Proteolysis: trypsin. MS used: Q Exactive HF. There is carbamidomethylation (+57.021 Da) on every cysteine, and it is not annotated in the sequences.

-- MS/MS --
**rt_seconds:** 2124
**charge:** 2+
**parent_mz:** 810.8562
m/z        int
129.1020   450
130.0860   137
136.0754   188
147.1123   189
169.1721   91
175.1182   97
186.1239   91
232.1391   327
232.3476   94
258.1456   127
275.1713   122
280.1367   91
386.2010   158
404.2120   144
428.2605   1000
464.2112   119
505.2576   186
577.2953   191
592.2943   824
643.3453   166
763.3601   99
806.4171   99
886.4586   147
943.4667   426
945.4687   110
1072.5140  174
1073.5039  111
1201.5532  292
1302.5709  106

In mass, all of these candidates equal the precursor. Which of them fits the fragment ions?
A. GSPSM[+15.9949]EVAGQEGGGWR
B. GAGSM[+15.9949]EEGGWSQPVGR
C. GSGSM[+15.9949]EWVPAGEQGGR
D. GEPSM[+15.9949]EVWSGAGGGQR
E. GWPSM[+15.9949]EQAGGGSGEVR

GAGSM[+15.9949]EEGGWSQPVGR (B).

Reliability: very strong
Annotation:
y1 175.1182
y2 232.1391
y4 428.2605
y6 643.3453
y8 886.4586
y9 943.4667
y10 1072.5140
y11 1201.5532